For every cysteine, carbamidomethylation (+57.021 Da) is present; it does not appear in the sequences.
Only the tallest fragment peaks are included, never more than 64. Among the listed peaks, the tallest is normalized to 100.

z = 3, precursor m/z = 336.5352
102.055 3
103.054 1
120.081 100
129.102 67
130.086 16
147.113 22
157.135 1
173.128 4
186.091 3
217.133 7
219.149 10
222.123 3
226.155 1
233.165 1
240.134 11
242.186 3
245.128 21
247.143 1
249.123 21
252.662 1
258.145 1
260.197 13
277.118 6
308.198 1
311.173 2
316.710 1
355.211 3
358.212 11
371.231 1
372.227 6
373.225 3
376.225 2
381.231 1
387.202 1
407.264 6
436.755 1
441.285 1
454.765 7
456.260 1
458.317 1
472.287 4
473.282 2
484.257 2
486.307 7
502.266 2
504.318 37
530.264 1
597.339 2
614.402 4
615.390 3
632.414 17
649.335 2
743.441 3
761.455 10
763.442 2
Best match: VFEKPFLK
Probability: 0.99
Modifications: none; Chemical formula: C51H78N10O11; Theoretical neutral mass: 1006.5852 Da; Backbone bonds with an ion: 7 of 7; Species: Saccharomyces cerevisiae; Observed mass: 1006.584 Da; Order not fixed by the main ion series: none
Peak identities:
102.055 3 E immonium
103.054 1 none
120.081 100 F immonium
129.102 67 y1-18
130.086 16 y1-17
147.113 22 y1
157.135 1 none
173.128 4 none
186.091 3 none
217.133 7 int(PF-28)
219.149 10 a2
222.123 3 none
226.155 1 int(KP)
233.165 1 none
240.134 11 int(EK-18)
242.186 3 y2-18
245.128 21 int(PF)
247.143 1 b2
249.123 21 int(FE-28)
252.662 1 y4^2
258.145 1 int(EK)
260.197 13 y2
277.118 6 int(FE)
308.198 1 y5-17^2
311.173 2 none
316.710 1 y5^2
355.211 3 none
358.212 11 int(PFL)
371.231 1 none
372.227 6 y6-18^2
373.225 3 int(KPF)
376.225 2 none
381.231 1 y6^2
387.202 1 none
407.264 6 y3
436.755 1 none
441.285 1 none
454.765 7 y7^2
456.260 1 none
458.317 1 none
472.287 4 none
473.282 2 none
484.257 2 none
486.307 7 y4-18
502.266 2 int(FEKP)
504.318 37 y4
530.264 1 none
597.339 2 none
614.402 4 none
615.390 3 y5-17
632.414 17 y5
649.335 2 none
743.441 3 y6-18
761.455 10 y6
763.442 2 none

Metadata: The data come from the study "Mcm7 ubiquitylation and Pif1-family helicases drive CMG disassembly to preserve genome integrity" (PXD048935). The biological material was derived from Saccharomyces cerevisiae. The sample: strain: W303 background; material: cell extract immunoprecipitate; time: mid S-phase; extract: IgG immunoprecipitation, gel lane cut into 40 slices. Protease: trypsin. Spectra were acquired on Orbitrap Exploris 480.